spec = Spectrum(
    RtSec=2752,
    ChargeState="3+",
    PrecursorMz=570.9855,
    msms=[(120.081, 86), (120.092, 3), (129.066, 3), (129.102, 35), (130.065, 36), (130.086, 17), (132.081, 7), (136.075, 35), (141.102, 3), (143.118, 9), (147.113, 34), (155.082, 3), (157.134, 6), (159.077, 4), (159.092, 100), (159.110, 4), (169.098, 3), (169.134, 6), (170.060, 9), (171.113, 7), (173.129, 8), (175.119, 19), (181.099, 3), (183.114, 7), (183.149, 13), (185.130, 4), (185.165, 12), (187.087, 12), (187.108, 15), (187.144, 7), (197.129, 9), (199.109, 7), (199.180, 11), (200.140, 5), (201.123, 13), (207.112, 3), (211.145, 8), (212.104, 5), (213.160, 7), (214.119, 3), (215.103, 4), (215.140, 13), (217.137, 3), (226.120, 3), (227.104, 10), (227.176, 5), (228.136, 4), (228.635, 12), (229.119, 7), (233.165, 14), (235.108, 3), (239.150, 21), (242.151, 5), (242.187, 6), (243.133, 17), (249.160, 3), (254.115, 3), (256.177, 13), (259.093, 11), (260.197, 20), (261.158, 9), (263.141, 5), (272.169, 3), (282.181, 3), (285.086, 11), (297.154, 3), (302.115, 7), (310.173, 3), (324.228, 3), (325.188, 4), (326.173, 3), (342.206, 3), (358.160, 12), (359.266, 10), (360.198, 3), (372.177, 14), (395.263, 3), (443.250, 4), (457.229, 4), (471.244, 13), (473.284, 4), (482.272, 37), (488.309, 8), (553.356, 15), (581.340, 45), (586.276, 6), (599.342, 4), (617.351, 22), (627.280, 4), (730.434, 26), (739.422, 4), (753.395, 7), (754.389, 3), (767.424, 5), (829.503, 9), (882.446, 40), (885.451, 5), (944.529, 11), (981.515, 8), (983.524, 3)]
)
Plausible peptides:
- VRPEVWDVLEEVIK, probability 99%
Modified residues: none | Calculated mass: 1709.9352 Da
Peak identities:
b_2-NH3²⁺ 120.081
y_1-H2O 129.102
y_1-NH3 130.086
y_1 147.113
imm W 159.092
VL-CO internal 185.165
DV-CO internal 187.108
PE-CO internal 199.109
EV-CO internal 201.123
VL internal 213.160
DV internal 215.103
LE-CO internal 215.140
PE internal 227.104
EV internal 229.119
b_2-NH3 239.150
y_2-H2O 242.187
LE internal 243.133
b_2 256.177
EE internal 259.093
y_2 260.197
WD internal 302.115
PEV internal 326.173
EEV internal 358.160
y_3 359.266
LEE internal 372.177
DVLE internal 457.229
VLEE internal 471.244
b_4 482.272
y_4 488.309
b_5 581.340
y_5-H2O 599.342
y_5 617.351
PEVWD internal 627.280
y_6 730.434
a_6 739.422
b_6 767.424
y_7 829.503
b_7 882.446
y_8 944.529
b_8 981.515

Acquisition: Proteins were subjected to digestion with trypsin. Measured on Q Exactive HF (HCD).